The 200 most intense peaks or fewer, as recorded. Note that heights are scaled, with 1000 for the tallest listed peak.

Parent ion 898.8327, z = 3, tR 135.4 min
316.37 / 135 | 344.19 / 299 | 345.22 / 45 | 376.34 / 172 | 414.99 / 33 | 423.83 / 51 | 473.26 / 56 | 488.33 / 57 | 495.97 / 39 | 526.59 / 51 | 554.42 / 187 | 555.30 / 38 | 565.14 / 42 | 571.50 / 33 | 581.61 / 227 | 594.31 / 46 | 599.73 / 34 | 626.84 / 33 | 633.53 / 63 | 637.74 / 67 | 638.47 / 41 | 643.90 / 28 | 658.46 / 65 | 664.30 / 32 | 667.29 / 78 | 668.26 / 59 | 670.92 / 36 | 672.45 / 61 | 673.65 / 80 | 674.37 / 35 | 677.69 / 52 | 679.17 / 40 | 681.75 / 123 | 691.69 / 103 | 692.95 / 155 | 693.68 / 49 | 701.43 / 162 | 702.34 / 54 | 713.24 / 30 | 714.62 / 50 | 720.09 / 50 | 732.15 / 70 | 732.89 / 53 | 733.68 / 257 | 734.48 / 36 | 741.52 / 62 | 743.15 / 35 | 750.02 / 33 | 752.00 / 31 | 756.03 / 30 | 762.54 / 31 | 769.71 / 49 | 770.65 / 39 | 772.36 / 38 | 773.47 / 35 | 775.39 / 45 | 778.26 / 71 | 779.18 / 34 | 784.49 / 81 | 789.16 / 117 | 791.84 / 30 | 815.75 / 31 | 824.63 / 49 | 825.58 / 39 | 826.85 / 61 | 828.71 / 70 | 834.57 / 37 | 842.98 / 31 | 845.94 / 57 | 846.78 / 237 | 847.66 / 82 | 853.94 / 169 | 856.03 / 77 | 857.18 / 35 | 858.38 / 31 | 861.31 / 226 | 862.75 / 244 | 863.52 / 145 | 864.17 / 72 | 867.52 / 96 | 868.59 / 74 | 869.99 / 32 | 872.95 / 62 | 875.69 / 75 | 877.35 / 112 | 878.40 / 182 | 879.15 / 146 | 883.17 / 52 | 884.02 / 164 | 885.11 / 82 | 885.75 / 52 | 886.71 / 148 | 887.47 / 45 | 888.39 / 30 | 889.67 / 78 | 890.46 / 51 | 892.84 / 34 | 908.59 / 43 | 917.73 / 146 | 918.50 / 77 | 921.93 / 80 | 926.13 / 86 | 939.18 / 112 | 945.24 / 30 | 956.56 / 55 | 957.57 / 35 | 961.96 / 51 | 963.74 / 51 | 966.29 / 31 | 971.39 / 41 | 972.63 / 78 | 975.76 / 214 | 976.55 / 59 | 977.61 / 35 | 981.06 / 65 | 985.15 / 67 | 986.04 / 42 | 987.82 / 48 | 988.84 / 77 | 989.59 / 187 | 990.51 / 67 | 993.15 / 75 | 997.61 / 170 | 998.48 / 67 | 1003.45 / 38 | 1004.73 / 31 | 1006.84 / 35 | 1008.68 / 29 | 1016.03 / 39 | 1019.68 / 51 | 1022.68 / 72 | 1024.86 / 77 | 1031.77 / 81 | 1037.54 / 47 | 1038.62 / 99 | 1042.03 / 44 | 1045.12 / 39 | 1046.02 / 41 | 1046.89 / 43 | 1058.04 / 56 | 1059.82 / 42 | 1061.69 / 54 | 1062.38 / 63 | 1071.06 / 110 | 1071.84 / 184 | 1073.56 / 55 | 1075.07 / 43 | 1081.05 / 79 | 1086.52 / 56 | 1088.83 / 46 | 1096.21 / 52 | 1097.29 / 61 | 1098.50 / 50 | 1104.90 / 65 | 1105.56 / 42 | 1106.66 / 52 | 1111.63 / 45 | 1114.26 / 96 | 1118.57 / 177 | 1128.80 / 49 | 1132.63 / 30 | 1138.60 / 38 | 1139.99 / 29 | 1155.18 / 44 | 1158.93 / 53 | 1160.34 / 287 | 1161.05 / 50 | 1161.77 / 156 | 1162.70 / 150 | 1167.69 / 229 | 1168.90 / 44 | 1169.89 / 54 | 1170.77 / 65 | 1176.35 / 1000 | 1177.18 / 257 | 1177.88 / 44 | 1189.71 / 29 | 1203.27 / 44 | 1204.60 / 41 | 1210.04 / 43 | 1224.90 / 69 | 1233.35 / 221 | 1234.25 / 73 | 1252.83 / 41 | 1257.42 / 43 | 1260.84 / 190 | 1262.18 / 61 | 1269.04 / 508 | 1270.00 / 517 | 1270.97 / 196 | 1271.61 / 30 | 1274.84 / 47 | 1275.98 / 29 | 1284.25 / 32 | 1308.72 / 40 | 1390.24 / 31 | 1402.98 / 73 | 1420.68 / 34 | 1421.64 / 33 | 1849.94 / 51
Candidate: [+229.1629]-NPLFC[+57.0215]GAENTSLWELK[+229.1629]K[+229.1629]
Conf.: confident, 99%
Could also be: none found
Modifications: a TMT 6/10/11-plex tag on the N-terminus, carbamidomethylation on C5, a TMT 6/10/11-plex tag on K16 and a TMT 6/10/11-plex tag on K17
Monoisotopic mass: 2693.4819 Da
Precursor error: -2.1 ppm
Explained intensity: 30%
Backbone bonds with an ion: 13 of 16
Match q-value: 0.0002
Measured neutral mass: 2693.476 Da
Order not fixed by the main ion series: P2-L3, G6-A7, N9-T10
Annotation: a1 316.37, b1 344.19, y1 376.34, b3 554.42, b3 13C 555.30, y5(2+) 581.61, y7(2+) 681.75, b4 701.43, b4 13C 702.34, y2 733.68, y2 13C 734.48, y16(3+) 784.49, y9(2+) 789.16, y3 846.78, y3 13C 847.66, y10(2+) 853.94, y12(2+) 917.73, y4 975.76, b7 989.59, b7 13C 990.51, y13(2+) 997.61, y14(2+) 1071.06, b8 1118.57, b16(2+) 1160.34, y5 1161.77, y16(2+) 1176.35, y6 1274.84, y6 13C 1275.98, b11 1420.68, b11 13C 1421.64

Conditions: Taxonomy: Homo sapiens. The peptides result from digestion with trypsin. The spectra come from Orbitrap Fusion, and fragmentation was by CID. MS2 resolution: low (0.5 m/z tolerance).